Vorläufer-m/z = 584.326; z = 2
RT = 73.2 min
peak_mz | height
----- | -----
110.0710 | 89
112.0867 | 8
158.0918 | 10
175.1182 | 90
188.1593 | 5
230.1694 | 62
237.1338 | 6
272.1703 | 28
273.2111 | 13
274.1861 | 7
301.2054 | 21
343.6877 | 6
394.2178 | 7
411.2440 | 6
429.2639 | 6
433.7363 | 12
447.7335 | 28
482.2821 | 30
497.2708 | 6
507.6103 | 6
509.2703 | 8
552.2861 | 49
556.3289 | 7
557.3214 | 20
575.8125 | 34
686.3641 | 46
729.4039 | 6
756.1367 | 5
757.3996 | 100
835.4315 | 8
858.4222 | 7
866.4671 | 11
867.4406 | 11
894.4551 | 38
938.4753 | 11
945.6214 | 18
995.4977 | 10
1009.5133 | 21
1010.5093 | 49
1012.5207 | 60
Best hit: [TMT6plex]-AQQEAHVR (almost certain)
Monoisotopic mass: 1166.6359 Da
Explained intensity: 68%
Cleavages seen: 7 of 7
Protein match: AAA+ ATPase domain-containing protein (CHLRE_02g107350v5, A0A2K3E2Q0)
Position in protein: 2933-2940
Taxon: Chlamydomonas reinhardtii
Precursor neutral mass: 1166.637 Da
Peak assignments:
757.3996,b5
175.1182,y1
110.0710,Imm-H
230.1694,intact tag
686.3641,b4
894.4551,b6
575.8125,p-NH3^2+
482.2821,y4
447.7335,b6^2+
301.2054,b1
557.3214,b3
273.2111,a1
866.4671,a6
867.4406,y7
158.0918,y1-NH3
112.0867,Imm-R-NH3
394.2178,y3-NH3
274.1861,y2
429.2639,b2
411.2440,y3
729.4039,a5
237.1338,internal HV
497.2708,b7^2+

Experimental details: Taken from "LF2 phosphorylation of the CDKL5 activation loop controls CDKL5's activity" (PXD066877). Biological source: Chlamydomonas reinhardtii. Sample details: method: TMT 6-plex, Q Exactive Plus. Digested with trypsin. The experiment used HCD for fragmentation.